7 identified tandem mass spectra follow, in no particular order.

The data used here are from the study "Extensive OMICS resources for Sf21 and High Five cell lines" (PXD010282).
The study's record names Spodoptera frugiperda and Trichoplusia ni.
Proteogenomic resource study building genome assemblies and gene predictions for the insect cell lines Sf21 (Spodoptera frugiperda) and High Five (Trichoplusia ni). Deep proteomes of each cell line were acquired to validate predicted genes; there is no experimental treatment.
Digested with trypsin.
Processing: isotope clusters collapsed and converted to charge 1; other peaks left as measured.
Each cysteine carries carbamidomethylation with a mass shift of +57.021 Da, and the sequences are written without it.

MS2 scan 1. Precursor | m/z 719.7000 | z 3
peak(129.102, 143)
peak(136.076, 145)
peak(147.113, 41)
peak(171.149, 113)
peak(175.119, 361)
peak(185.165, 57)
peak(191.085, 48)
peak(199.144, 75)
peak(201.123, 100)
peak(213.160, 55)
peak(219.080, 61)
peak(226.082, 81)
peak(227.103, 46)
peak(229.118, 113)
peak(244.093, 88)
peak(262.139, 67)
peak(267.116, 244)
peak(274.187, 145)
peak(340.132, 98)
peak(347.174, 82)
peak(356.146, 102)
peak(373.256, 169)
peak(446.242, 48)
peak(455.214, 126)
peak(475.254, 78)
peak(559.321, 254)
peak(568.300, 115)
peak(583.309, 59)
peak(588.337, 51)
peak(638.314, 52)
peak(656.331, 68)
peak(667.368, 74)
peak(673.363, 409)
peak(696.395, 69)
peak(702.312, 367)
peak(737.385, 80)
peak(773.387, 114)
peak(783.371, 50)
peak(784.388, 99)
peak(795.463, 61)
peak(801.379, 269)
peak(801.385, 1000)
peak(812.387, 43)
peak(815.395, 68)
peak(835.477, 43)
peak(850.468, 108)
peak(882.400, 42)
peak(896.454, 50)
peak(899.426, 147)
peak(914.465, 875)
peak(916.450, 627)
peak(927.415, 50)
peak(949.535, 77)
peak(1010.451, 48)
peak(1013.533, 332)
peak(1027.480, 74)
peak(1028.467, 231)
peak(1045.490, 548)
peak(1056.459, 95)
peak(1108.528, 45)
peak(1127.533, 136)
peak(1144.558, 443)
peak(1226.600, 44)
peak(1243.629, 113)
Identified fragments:
171.149 VV-CO internal
175.119 y1
185.165 VL-CO internal
191.085 a2
199.144 VV internal
201.123 EV-CO internal
213.160 VL internal
219.080 b2
226.082 EN-H2O internal
227.103 PE internal
229.118 EV internal
244.093 EN internal
274.187 y2
347.174 b3
356.146 PEE internal
373.256 y3
455.214 PEEV internal
559.321 y5
568.300 PEEVL internal
638.314 b6-CH4SO
656.331 y6-NH3
667.368 PEEVLV internal
673.363 y6
702.312 b6
737.385 b7-CH4SO
773.387 a7
783.371 b7-H2O
784.388 y7-H2O
801.379 b7
850.468 b8-CH4SO
896.454 b8-H2O
899.426 y8-NH3
914.465 b8
916.450 y8
949.535 b9-CH4SO
1013.533 b9
1027.480 y9-H2O
1028.467 y9-NH3
1045.490 y9
1127.533 y10-NH3
1144.558 y10
1226.600 y11-NH3
1243.629 y11
Sequences that fit: {"M[Oxidation]AKPEEVLVVENENGEVVR": "99%"}
Observed mass: 2156.078 Da | Residues whose order the peaks leave open: M1-A2, P4-E6, N12-E13, G15-E16

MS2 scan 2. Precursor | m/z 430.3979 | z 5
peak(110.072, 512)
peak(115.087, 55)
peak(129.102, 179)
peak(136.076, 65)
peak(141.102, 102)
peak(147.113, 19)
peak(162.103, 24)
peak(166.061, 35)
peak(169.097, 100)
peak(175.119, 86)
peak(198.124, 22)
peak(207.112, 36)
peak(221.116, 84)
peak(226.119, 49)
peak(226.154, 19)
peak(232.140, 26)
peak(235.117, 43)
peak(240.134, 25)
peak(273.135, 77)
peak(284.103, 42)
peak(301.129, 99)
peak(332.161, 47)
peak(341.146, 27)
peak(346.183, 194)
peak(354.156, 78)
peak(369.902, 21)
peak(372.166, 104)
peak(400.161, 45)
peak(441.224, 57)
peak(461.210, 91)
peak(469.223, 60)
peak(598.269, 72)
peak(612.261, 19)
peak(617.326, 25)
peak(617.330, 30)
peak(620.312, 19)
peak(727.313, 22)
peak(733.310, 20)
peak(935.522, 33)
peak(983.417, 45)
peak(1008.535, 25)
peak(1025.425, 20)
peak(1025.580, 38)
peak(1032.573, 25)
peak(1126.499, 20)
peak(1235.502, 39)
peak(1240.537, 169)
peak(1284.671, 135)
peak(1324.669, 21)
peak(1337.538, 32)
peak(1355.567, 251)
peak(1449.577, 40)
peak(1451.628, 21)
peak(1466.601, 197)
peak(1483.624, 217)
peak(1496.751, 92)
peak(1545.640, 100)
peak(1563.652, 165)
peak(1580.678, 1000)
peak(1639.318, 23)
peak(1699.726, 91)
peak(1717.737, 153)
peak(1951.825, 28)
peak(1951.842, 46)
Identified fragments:
110.072 Imm-H
136.076 Imm-Y
141.102 PA-CO internal
169.097 PA internal
175.119 y1
198.124 PQ-CO internal
226.119 PQ internal
232.140 y2
235.117 HP internal
273.135 YH-CO internal
301.129 YH internal
332.161 PAY internal
341.146 PQD internal
346.183 y3
372.166 AYH internal
461.210 y4
469.223 PAYH internal
598.269 y5
612.261 y10-NH3++
727.313 y6
733.310 y12-H2O++
1126.499 y9
1240.537 y10
1355.567 y11
1466.601 y12-NH3
1483.624 y12
1563.652 y13-NH3
1580.678 y13
1699.726 y14-H2O
1717.737 y14
1951.842 y16
Sequences that fit: {"VPAYHPQDNNREEHDNGR": "99%"}
Observed mass: 2146.953 Da | Residues whose order the peaks leave open: V1-P2, A3-Y4, N10-E12

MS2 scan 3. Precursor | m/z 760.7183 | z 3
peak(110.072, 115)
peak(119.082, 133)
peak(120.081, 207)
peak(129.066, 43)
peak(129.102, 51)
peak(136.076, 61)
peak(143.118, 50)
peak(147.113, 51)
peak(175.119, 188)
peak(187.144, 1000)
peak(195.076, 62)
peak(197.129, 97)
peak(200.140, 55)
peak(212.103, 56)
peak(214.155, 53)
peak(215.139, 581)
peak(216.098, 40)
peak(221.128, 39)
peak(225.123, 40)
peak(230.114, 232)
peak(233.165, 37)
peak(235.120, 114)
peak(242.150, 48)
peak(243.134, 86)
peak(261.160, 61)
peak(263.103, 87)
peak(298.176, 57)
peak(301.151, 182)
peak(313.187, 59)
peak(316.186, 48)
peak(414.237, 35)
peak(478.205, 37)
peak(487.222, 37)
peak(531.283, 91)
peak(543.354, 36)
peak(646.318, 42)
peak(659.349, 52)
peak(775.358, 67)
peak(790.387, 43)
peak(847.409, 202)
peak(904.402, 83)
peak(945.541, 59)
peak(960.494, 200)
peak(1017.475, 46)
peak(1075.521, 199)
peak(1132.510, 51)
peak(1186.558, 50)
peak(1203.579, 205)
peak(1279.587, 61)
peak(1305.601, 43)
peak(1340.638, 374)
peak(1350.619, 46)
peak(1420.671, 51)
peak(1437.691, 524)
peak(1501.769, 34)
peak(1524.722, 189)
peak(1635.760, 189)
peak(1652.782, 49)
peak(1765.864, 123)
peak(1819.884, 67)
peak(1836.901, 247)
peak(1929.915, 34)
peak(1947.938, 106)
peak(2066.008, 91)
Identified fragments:
110.072 Imm-H
175.119 y1
187.144 a2
197.129 b2-H2O
212.103 TQ-H2O internal
214.155 LQ-CO internal
215.139 b2
216.098 QS internal
225.123 IE-H2O internal
230.114 TQ internal
235.120 PH internal
242.150 LQ internal
243.134 IE internal
298.176 b3-H2O
301.151 TQA internal
313.187 QAL internal
316.186 b3
414.237 LTQA internal
478.205 PHQD internal
531.283 y4
659.349 y5
790.387 y6
847.409 y7
960.494 y8
1075.521 y9
1186.558 y10-NH3
1203.579 y10
1340.638 y11
1420.671 y12-NH3
1437.691 y12
1524.722 y13
1635.760 y14-NH3
1652.782 y14
1765.864 y15
1819.884 y16-NH3
1836.901 y16
1947.938 y17-NH3
2066.008 y18
Sequences that fit: {"TLTQALQSPHQDLGMQNIER": "99%"}
Observed mass: 2279.133 Da | Residues whose order the peaks leave open: T1-L2, N17-E19

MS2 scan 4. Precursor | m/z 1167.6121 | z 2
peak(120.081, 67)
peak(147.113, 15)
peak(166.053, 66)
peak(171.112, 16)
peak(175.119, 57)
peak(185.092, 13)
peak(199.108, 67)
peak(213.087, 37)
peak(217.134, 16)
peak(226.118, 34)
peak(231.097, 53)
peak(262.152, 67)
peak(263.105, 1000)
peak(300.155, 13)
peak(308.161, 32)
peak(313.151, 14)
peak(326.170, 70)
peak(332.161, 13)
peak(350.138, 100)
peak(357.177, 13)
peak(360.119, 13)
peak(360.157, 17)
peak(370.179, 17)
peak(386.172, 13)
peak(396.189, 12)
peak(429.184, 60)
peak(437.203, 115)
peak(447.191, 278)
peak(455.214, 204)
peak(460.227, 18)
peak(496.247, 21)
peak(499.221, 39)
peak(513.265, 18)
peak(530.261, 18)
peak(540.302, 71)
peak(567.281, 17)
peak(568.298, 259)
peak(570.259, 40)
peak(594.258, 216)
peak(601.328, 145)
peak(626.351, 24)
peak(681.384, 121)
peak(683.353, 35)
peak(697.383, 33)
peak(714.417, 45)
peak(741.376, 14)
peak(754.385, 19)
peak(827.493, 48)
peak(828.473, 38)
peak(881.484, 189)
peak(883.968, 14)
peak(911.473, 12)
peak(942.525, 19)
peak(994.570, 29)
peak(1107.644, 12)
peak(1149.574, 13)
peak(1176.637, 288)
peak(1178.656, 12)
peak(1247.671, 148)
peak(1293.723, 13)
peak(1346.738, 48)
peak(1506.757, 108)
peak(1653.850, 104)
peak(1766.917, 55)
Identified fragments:
120.081 Imm-F
171.112 VA internal
175.119 y1
213.087 TE-H2O internal
231.097 TE internal
262.152 y2
308.161 b3-H2O
326.170 b3
437.203 b4-H2O
455.214 b4
540.302 a5
568.298 b5
601.328 y5
681.384 b6
697.383 y6-NH3
714.417 y6
827.493 y7
883.968 y15++
942.525 y8
1176.637 y10
1247.671 y11
1346.738 y12
1506.757 y13
1653.850 y14
1766.917 y15
Sequences that fit: {"[Gln->pyro-Glu]-QLTEILFCVAPHDILPLESR": "99%"}
Observed mass: 2333.210 Da | Residues whose order the peaks leave open: Q1-T3, P11-H12, P16-E18

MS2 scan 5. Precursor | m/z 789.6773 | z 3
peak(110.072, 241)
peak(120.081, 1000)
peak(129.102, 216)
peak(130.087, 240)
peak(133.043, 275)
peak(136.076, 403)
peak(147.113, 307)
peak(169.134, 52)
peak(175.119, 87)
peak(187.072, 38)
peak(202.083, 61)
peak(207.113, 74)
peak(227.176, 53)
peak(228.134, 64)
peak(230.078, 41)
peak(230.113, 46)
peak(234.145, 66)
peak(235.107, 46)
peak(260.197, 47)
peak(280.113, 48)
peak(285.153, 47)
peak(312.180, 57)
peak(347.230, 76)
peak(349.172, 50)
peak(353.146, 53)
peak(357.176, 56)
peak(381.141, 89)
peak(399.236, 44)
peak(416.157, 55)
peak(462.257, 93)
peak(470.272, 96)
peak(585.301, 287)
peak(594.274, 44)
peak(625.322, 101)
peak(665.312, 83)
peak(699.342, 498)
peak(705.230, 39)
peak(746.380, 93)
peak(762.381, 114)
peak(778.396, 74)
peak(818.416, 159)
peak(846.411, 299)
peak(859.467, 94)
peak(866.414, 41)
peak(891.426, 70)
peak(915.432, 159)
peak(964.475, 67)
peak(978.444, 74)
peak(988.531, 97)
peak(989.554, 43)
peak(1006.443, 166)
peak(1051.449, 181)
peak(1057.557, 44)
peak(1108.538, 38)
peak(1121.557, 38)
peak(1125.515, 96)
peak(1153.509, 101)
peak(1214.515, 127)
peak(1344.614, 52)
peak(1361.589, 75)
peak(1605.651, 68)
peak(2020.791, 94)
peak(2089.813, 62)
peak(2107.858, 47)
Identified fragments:
110.072 Imm-H
120.081 Imm-F
129.102 y1-H2O
130.087 y1-NH3
133.043 Imm-C(cam)
136.076 Imm-Y
147.113 y1
187.072 AD internal
202.083 DN-CO internal
230.078 DN internal
260.197 y2
347.230 y3
399.236 b3
416.157 HYD internal
462.257 y4
470.272 b4
585.301 b5
625.322 y5
699.342 b6
762.381 y6
818.416 a7
846.411 b7
891.426 y7
978.444 a8
1006.443 b8
1051.449 y8
1125.515 a9
1153.509 b9
1214.515 y9
1361.589 y10
1605.651 b12
2020.791 b15
2089.813 b16-H2O
Sequences that fit: {"RELADNFCFYCEHYDSIK": "99%"}
Observed mass: 2366.010 Da | Residues whose order the peaks leave open: R1-L3

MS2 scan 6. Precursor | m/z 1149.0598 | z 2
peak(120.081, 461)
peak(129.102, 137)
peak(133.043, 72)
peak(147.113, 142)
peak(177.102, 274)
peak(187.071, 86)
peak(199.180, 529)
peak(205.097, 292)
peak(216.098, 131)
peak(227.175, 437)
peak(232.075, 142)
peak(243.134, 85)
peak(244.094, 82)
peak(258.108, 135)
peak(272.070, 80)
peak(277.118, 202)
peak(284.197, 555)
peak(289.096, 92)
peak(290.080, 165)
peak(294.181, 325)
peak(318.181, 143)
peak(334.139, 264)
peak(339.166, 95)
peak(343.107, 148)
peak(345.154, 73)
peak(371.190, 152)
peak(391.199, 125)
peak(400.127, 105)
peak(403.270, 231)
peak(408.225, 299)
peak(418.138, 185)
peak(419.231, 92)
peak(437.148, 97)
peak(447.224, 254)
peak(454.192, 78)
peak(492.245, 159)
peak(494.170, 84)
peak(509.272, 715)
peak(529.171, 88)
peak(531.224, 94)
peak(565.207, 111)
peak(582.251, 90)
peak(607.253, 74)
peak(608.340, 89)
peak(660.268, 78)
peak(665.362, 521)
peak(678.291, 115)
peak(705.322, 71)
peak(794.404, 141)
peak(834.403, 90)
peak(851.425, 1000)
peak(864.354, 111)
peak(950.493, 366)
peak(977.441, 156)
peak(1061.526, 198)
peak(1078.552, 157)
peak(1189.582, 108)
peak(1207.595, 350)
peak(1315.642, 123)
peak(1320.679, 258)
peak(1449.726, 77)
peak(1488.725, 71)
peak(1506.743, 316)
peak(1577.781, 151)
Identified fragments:
133.043 Imm-C(cam)
339.166 b3
454.192 b4
582.251 b5
977.441 y8
1061.526 b10-H2O
1189.582 b11-H2O
1207.595 b11
1315.642 y11
1320.679 b12
Sequences that fit: {"[Gln->pyro-Glu]-QNIDQISSLPQINTEIGQCR": "90%"}
Observed mass: 2296.105 Da | Residues whose order the peaks leave open: Q1-I3, I6-L9, P10-Q11, N13-R20

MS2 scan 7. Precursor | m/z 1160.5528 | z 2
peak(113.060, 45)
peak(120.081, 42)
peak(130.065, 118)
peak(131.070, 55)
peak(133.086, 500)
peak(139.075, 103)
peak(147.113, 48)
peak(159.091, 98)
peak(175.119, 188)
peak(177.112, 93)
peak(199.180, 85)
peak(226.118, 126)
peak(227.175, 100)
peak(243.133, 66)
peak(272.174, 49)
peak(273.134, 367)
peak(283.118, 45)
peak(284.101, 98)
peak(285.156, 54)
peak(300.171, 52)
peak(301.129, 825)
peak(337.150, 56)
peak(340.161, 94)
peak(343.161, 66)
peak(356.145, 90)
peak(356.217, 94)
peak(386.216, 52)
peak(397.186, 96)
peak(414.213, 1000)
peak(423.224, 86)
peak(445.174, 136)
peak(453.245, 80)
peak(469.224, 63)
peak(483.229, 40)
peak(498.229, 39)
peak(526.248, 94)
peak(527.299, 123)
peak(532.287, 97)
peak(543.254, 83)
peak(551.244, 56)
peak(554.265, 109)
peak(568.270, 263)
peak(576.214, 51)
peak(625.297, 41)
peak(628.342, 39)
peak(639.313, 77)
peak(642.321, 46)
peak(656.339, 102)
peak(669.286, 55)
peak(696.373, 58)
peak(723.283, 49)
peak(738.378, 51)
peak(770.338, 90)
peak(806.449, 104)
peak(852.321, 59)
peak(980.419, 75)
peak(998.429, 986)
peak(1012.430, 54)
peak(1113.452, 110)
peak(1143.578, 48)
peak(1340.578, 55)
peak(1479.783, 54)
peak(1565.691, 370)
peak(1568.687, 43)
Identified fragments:
120.081 Imm-F
147.113 y1
159.091 Imm-W
199.180 LI-CO internal
226.118 PQ internal
227.175 LI internal
243.133 IE internal
272.174 WL-CO internal
273.134 a2
283.118 b2-H2O
284.101 b2-NH3
300.171 WL internal
301.129 b2
340.161 PQN internal
343.161 NLD internal
356.217 LIE internal
386.216 a3
397.186 b3-NH3
414.213 b3
423.224 y3
445.174 DPMT internal
453.245 PQNL internal
527.299 b4
554.265 y4
568.270 PQNLD internal
576.214 PMTDM internal
628.342 a5
639.313 b5-NH3
656.339 b5
669.286 y5
723.283 PMTDMF internal
738.378 b6-NH3
770.338 y6
980.419 y8-H2O
998.429 y8
1113.452 y9
1340.578 y11
1565.691 y13
Sequences that fit: {"NWLIEVPQNLDPMTDMFEK": "99%"}
Observed mass: 2319.091 Da | Residues whose order the peaks leave open: N1-W2, P7-Q8, N9-L10, P12-M13, F17-E18